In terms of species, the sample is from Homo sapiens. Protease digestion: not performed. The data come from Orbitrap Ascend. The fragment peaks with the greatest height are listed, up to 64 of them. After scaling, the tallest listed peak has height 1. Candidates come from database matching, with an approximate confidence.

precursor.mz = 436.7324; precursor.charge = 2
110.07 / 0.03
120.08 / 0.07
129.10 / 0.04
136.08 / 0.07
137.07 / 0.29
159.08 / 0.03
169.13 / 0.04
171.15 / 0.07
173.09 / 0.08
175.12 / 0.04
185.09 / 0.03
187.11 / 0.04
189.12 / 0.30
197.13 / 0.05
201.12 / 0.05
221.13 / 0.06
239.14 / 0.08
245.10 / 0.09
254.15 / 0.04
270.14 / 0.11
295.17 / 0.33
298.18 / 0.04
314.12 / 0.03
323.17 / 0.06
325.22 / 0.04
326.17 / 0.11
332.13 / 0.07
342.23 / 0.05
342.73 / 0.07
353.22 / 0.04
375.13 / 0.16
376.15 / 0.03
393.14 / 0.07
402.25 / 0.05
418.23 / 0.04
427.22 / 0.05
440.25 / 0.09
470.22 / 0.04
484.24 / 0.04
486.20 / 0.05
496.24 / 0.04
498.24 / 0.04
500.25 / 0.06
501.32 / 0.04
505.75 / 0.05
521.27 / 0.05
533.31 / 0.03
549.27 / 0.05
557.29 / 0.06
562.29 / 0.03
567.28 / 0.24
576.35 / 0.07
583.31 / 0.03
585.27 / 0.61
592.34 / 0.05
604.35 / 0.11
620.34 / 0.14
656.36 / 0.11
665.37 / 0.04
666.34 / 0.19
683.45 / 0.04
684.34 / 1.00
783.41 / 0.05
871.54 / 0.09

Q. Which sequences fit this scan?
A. SPM(ox)PGVVVA (0.98)

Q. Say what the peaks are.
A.
185.09,b2
189.12,y2
254.15,internal PGV
314.12,b3-H2O
332.13,b3
353.22,internal PGVV
486.20,b5
498.24,internal PM(ox)PGV
521.27,b6-CH4SO
585.27,b6
620.34,b7-CH4SO
666.34,b7-H2O
684.34,b7
783.41,b8

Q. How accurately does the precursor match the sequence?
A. Compared with the calculated m/z (436.7309), the error amounts to +3.3 ppm.

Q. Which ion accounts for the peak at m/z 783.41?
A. The peak at m/z 783.41 comes from b8, that is, the first 8 residues (SPMPGVVV), charge 1+.